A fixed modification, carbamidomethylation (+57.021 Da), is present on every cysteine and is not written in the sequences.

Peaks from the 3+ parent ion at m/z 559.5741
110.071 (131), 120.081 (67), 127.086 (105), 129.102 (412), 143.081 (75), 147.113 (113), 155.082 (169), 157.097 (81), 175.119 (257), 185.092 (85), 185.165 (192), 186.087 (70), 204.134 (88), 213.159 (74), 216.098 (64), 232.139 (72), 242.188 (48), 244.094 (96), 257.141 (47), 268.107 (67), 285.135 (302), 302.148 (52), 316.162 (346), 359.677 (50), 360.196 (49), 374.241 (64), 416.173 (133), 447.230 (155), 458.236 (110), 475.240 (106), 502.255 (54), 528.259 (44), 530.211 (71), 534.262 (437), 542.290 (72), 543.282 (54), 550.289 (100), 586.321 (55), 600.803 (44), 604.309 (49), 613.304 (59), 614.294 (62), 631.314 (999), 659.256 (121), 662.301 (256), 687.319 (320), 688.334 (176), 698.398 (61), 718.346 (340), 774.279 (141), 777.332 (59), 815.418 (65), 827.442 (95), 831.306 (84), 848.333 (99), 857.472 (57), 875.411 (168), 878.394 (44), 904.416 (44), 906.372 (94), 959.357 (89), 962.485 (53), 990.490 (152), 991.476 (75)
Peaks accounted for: 175.119 = y1, 232.139 = y2, 360.196 = y3, 447.230 = y4, 534.262 = y5, 631.314 = y6, 316.162 = y6 2+, 718.346 = y7, 359.677 = y7 2+, 285.135 = b2, 416.173 = b3, 530.211 = b4, 659.256 = b5, 774.279 = b6, 831.306 = b7, 959.357 = b8, 613.304 = y6-H2O, 614.294 = y6-NH3, 257.141 = a2, 157.097 = SP-CO internal, 185.092 = SP internal, 186.087 = GQ internal, 216.098 = QS internal, 244.094 = NE internal, 110.071 = imm(H), 120.081 = imm(F)
First choice: FHMNEDGQSPSSQGR
Reliability: firm
Modified residues: none
Molecular formula: C67H101N23O26S
Theoretical neutral mass: 1675.7009 Da
Mass error: -0.2 ppm
Share of listed intensity explained: 53%
Protein match: Repetin (RPTN, A0A3Q1M4I0)
Residues: 1175-1189
Organism: Bos taurus
Stretches of unproven order: F1-H2

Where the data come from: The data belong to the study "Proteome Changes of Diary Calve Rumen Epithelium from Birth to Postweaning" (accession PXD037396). Species: Bos taurus. The digest was prepared with trypsin. Recorded with HCD fragmentation (instrument: Q Exactive HF).